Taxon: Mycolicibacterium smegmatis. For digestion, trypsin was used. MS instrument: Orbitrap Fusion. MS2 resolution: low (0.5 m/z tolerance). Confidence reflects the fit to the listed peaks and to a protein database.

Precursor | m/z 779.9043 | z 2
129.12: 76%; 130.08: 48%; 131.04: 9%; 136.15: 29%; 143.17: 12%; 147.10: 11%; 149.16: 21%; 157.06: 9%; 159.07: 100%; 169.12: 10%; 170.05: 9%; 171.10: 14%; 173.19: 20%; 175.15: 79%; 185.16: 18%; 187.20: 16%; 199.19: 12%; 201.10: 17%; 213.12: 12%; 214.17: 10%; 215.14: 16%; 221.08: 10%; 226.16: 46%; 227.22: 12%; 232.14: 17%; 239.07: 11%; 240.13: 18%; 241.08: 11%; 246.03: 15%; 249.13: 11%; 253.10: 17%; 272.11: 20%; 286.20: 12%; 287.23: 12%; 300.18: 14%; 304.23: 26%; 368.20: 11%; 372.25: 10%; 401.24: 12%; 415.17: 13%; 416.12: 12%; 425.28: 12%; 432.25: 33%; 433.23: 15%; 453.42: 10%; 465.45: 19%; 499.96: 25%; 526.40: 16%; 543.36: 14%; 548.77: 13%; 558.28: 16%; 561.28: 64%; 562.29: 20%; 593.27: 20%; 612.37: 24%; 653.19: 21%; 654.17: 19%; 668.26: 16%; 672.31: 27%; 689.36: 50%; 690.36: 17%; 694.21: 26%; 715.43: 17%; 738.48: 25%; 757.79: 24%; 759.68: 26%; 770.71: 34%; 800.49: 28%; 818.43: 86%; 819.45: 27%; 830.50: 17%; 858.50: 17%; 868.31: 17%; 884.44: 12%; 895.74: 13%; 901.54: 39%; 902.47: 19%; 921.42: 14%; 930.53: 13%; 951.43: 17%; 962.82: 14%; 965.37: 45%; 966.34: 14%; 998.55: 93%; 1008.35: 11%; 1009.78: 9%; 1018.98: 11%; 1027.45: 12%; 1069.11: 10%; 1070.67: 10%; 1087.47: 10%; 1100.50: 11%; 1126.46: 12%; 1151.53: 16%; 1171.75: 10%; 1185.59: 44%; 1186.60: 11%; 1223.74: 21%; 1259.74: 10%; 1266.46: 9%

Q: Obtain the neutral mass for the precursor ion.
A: Taking the proton mass 1.00728 off the m/z and then multiplying by 2 gives 1557.794 Da.

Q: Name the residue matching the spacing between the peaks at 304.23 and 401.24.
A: The observed gap, 97.01, agrees with the residue mass of proline (P), 97.05.

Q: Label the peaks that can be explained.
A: [(175.15, "y1"), (304.23, "y2"), (401.24, "y3"), (830.50, "y7"), (901.54, "y8"), (998.55, "y9"), (499.96, "y9(2+)"), (1223.74, "y11"), (612.37, "y11(2+)"), (173.19, "b2"), (433.23, "b4"), (561.28, "b5"), (800.49, "b8"), (286.20, "y2-H2O"), (287.23, "y2-NH3"), (884.44, "y8-NH3"), (415.17, "b4-H2O"), (543.36, "b5-H2O"), (770.71, "parent-H2O(2+)"), (136.15, "Imm-Y"), (562.29, "b5 13C"), (902.47, "y8 13C")]

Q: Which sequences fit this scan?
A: {"TAYPKPAAPNFPER": "high, 99%"}

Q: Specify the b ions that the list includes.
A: b2, b4, b5 and b8.

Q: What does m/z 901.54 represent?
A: The ion y8 gives the peak at m/z 901.54; it corresponds to the last 8 residues (AAPNFPER), charge 1+.

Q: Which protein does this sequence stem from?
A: Isoleucine--tRNA ligase (ileS, A0QX46), residues 2 to 15.